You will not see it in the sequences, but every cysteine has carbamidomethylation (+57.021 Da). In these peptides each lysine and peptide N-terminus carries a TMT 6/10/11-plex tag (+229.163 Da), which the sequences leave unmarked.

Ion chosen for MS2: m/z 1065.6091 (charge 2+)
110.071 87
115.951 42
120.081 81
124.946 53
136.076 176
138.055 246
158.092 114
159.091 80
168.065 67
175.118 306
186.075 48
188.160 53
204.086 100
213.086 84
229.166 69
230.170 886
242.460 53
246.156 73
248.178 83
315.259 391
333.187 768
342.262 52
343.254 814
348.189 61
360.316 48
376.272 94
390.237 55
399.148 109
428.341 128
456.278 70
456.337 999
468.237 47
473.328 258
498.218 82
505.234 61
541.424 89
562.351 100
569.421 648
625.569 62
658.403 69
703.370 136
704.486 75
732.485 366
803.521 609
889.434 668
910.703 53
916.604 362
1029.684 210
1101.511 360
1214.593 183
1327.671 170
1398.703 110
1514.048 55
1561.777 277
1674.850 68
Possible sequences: {"LLIYAILPDGEVVGDSAR": "99%"}
Modifications: only the fixed ones; Precursor mass error: +4.8 ppm; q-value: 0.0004; Neutral mass: 2129.204 Da; Order not shown by the fragments: P8-D9, G10-E11, G14-D15
Annotated peaks: 136.076 is Y immonium | 158.092 is y(1)-NH3 | 175.118 is y(1) | 213.086 is int(PD) | 230.170 is cleaved tag | 246.156 is y(2) | 315.259 is a(1) | 333.187 is y(3) | 343.254 is b(1) | 348.189 is int(IYA) | 390.237 is int(LIY) | 399.148 is int(PDGE) | 428.341 is a(2) | 456.337 is b(2) | 498.218 is int(PDGEV) | 505.234 is y(5) | 541.424 is a(3) | 569.421 is b(3) | 703.370 is y(7) | 704.486 is a(4) | 732.485 is b(4) | 803.521 is b(5) | 889.434 is y(9) | 916.604 is b(6) | 1029.684 is b(7) | 1101.511 is y(11) | 1214.593 is y(12) | 1327.671 is y(13) | 1398.703 is y(14) | 1561.777 is y(15) | 1674.850 is y(16)

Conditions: Organism(s): Bos taurus. The digest was prepared with trypsin. The instrument was Q Exactive Plus.